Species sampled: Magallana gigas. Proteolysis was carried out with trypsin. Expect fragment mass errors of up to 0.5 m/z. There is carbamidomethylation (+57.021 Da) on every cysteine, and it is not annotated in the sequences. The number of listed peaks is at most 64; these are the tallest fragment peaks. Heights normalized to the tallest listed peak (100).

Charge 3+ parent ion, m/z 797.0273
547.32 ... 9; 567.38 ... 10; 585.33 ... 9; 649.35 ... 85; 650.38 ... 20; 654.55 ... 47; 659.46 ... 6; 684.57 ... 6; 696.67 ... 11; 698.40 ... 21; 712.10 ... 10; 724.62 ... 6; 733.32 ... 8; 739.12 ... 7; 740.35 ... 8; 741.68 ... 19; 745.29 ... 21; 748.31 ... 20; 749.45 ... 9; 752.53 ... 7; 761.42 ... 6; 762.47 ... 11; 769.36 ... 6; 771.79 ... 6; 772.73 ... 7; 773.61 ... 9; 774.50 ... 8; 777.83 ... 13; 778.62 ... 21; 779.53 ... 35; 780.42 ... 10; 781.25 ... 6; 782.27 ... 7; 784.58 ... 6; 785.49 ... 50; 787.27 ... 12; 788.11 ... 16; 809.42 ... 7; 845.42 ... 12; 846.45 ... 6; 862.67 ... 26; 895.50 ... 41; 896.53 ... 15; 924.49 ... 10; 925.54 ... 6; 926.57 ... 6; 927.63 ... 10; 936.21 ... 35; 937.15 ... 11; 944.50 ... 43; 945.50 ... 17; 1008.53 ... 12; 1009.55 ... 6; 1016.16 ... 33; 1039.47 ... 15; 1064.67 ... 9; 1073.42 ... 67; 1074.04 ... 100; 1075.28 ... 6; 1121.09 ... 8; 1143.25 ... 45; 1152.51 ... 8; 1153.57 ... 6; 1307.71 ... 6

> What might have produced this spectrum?
NEDCFLENSKLDDFDWTIK
Probability: 0.99

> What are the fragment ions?
547.32 = y4, 684.57 = y11^2, 733.32 = b12^2, 741.68 = y12^2, 761.42 = b6-H2O, 779.53 = b6, 780.42 = b6 iso1, 809.42 = y6, 862.67 = y14^2, 924.49 = y7, 925.54 = y7 iso1, 936.21 = y15^2, 1016.16 = y16^2, 1039.47 = y8, 1073.42 = y17^2, 1152.51 = y9, 1153.57 = y9 iso1

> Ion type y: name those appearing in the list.
y4, y6, y7, y8, y9, y11, y12, y14, y15, y16 and y17.

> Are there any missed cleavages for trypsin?
1, after K10.

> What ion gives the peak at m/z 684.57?
Ion y11^2 is the peak at m/z 684.57: the last 11 residues (SKLDDFDWTIK), charge 2+.

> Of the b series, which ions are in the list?
b6 and b12.